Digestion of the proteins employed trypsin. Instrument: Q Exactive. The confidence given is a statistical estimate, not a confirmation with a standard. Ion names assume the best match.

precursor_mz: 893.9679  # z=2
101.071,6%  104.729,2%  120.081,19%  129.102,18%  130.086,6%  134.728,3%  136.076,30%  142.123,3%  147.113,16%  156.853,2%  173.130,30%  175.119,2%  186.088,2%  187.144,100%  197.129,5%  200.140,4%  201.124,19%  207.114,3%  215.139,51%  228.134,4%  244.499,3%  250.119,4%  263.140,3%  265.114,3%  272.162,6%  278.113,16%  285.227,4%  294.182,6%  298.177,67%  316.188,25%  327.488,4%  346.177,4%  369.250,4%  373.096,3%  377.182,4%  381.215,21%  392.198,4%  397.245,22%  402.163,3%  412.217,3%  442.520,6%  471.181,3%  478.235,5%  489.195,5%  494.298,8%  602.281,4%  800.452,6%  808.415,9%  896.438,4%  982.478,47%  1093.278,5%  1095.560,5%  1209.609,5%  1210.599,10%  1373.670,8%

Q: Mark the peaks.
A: 147.113 (y1+ +K), 294.182 (y2+ +F), 381.215 (y3+ +S), 494.298 (y4+ +L), 808.415 (y7+ +GQE), 982.478 (y9+ +SS), 1095.560 (y10+ +I), 1209.609 (y11+ +N), 215.139 (b2+ +TI), 316.188 (b3+ +T), 129.102 (y1-H2O+), 130.086 (y1-NH3+), 197.129 (b2-H2O+), 298.177 (b3-H2O+), 397.245 (b4-H2O+), 187.144 (a2+), 173.130 (TV-CO internal), 186.088 (GQ internal), 200.140 (NI-CO internal), 201.124 (TV internal), 228.134 (NI internal), 250.119 (YN-CO internal), 263.140 (VY internal), 278.113 (YN internal), 377.182 (VYN internal), 402.163 (SGQE internal), 101.071 (imm Q), 120.081 (imm F), 136.076 (imm Y)

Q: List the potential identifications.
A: TITVYNISSGQELSFK, probability 0.99